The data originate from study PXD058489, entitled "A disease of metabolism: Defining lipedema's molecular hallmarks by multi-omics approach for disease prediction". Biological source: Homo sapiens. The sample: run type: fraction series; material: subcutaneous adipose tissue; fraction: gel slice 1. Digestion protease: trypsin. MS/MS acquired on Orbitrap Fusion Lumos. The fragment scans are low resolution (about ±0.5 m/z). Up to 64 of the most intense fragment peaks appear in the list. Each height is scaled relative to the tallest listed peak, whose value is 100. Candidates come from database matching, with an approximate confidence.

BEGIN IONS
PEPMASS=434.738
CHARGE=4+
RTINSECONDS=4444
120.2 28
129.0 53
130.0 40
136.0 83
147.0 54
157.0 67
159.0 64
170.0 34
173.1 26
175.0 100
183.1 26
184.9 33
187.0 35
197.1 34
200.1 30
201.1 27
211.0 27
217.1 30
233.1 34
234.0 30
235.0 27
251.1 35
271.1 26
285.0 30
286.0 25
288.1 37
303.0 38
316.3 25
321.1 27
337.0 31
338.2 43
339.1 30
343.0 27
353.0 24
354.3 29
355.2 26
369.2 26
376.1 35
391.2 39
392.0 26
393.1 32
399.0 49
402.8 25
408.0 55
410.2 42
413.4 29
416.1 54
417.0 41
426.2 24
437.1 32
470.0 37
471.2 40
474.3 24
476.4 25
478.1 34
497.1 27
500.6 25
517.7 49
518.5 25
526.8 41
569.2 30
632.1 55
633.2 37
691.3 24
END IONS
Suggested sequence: KLENM[+15.9949]YHLFQLKR (secure, 98%)
Modifications: oxidation on M5; Formula: C79H126N22O20S; Matched intensity: 20%; Bonds covered: 7 of 12; Protein match: Spectrin beta chain, erythrocytic (SPTB, P11277); Residues: 1685-1697; Taxon: Homo sapiens
Marked peaks:
136.0 → immonium Y
175.0 → y1
285.0 → y2-H2O
303.0 → y2
353.0 → b3-H2O
402.8 → y6^2
416.1 → y3
471.2 → y7^2
632.1 → b5
691.3 → y5